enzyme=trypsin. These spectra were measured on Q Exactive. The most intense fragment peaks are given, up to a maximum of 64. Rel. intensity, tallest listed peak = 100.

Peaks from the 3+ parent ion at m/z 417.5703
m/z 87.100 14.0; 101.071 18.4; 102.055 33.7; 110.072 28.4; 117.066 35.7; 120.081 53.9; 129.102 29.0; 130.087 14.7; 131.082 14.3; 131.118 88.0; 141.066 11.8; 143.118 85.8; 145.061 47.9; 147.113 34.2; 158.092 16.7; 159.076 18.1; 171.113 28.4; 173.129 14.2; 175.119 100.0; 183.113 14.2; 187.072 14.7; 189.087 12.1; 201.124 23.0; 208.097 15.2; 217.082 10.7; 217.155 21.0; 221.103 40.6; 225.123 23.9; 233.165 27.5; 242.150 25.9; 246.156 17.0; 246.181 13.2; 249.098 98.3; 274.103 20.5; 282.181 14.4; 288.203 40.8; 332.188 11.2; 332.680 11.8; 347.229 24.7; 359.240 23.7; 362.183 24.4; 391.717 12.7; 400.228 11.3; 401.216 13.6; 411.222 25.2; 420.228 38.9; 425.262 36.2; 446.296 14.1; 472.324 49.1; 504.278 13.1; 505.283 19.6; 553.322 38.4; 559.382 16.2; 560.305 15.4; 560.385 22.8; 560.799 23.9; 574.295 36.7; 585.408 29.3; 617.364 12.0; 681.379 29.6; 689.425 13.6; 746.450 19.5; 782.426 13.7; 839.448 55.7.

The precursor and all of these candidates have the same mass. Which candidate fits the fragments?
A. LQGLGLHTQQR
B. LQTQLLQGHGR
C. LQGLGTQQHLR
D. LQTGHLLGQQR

Select C (LQGLGTQQHLR). b and y ions matched in the spectrum: 7 for A, 3 for B, 11 for C and 3 for D.

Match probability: 99%
Identified fragments:
- y1, 175.12
- y2, 288.20
- y3, 425.26
- y4, 553.32
- y5, 681.38
- y6, 782.43
- y6²⁺, 391.72
- y7, 839.45
- y7²⁺, 420.23
- y9²⁺, 505.28
- b2, 242.15
- y1-NH3, 158.09
- y5-NH3²⁺, 332.68
- y7-H2O²⁺, 411.22
- y10-H2O²⁺, 560.31
- y10-NH3²⁺, 560.80
- b2-NH3, 225.12
- imm. Q, 101.07
- imm. H, 110.07
Probable second peptide in the scan: SGELVTVK [z=2] - b2 145.06, y1 147.11, y2 246.18, b3 274.10, y3 347.23, y4 446.30, y5 559.38